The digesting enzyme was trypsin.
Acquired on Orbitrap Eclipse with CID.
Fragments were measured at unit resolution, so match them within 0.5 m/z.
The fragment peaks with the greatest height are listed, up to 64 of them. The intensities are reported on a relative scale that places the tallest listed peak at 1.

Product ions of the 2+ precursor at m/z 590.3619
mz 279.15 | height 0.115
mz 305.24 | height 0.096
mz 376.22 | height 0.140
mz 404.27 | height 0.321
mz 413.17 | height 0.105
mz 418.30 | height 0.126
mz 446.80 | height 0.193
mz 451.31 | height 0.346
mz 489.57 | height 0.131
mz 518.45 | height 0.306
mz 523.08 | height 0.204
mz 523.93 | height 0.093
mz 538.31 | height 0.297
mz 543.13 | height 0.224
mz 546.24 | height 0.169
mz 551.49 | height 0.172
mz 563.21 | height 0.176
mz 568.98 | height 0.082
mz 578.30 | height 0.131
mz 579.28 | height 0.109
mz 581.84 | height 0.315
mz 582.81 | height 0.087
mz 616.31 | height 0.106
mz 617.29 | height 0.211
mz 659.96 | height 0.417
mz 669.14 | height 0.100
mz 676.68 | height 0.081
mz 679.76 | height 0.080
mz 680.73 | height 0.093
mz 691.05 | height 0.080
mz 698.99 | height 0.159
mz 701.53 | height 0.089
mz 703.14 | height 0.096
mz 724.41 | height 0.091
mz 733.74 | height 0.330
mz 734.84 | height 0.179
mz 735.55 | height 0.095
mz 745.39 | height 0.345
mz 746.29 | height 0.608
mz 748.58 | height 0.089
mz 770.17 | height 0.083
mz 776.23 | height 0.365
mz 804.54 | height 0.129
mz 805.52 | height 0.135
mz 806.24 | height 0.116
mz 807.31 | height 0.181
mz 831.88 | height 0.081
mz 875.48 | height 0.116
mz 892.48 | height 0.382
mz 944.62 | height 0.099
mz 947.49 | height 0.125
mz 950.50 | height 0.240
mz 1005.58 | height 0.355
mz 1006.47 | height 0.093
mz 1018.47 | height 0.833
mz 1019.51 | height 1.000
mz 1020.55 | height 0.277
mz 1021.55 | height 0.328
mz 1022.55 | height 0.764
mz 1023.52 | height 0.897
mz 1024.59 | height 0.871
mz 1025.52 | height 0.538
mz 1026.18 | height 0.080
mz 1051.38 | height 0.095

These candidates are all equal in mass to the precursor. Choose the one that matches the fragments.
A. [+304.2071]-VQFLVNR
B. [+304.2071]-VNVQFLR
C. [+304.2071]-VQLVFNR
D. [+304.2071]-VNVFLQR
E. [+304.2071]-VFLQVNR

Candidate B, [+304.2071]-VNVQFLR. b and y ions that find a matching peak: 4 for A, 8 for B, 3 for C, 6 for D and 4 for E.

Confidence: very strong
Interpreted peaks:
376.22	a1
404.27	b1
546.24	y4-NH3
563.21	y4
617.29	b3
745.39	b4
776.23	y6
875.48	b5-NH3
892.48	b5
1005.58	b6
1006.47	b6 isotope